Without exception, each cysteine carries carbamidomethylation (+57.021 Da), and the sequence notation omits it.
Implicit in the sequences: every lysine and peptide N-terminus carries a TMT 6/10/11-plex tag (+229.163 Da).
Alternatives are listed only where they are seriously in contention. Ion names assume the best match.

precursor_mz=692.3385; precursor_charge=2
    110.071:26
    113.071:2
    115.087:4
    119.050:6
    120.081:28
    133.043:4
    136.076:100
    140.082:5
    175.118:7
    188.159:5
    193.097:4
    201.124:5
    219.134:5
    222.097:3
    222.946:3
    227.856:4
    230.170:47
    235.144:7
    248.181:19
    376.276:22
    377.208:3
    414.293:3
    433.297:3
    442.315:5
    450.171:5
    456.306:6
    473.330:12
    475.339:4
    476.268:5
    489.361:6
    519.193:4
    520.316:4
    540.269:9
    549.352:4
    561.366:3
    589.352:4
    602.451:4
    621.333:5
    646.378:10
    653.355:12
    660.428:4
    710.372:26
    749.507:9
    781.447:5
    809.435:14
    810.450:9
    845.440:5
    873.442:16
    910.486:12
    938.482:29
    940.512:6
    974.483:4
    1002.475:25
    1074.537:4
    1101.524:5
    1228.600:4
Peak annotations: y2 at 219.134, b1 at 377.208, b2 at 540.269, b3 at 653.355, b4 at 710.372, b5 at 873.442, b6 at 1002.475, y2-H2O at 201.124, b2-CH4SO at 476.268, b3-CH4SO at 589.352, b4-CH4SO at 646.378, b5-CH4SO at 809.435, b6-CH4SO at 938.482, a5 at 845.440, a6 at 974.483, immonium Y at 136.076, cleaved tag at 230.170
Best hit: M[Oxidation]YLGYEYVT - 0.99
Calculated mass: 1382.6631 Da
Protein: Serotransferrin (TF, P02787)
Species: Homo sapiens
Specificity: one end was not made by the enzyme
Order not shown by the fragments: V8-T9

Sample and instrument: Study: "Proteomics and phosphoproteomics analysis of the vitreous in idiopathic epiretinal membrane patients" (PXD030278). Origin (species): Homo sapiens. Experimental condition: material: vitreous humor. Proteolytic enzyme: trypsin. Data were collected with HCD fragmentation on Orbitrap Exploris 480.